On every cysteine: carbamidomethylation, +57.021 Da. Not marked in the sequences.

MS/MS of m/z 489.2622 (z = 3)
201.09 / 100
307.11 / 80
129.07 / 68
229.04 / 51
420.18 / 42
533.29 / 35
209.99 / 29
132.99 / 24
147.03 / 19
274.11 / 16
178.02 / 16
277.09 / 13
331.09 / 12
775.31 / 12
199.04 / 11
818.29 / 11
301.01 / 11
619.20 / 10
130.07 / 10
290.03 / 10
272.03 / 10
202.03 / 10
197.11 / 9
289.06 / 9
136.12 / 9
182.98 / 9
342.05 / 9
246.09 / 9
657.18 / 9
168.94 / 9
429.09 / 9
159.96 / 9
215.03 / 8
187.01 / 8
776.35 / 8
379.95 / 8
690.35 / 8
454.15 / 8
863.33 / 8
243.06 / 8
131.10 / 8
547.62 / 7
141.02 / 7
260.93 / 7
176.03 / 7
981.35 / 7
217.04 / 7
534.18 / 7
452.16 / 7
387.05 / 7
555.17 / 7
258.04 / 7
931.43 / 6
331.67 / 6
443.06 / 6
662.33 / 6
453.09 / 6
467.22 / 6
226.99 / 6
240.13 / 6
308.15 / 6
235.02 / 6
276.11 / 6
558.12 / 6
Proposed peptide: DLKKGDFELLCK - 99%
Modifications: only the fixed ones
Calculated mass: 1464.7647 Da
Mass error: +0.1 ppm
Share of listed intensity explained: 52%
Backbone bonds with an ion: 9 of 11
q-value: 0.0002
Measured neutral mass: 1464.765 Da
Stretches of unproven order: D1-L2, G5-D6
Peaks accounted for: 129.07 y1-18, 147.03 y1, 201.09 a2, 229.04 b2, 243.06 b4^2, 289.06 y2-18, 290.03 y2-17, 307.11 y2, 331.67 y5^2, 420.18 y3, 533.29 y4, 534.18 y4 iso1, 555.17 y9^2, 619.20 y10^2, 657.18 b6, 662.33 y5, 981.35 y8

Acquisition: The proteins had been digested by trypsin. Precursor fragmentation: HCD. Fragment tolerance: 0.5 m/z.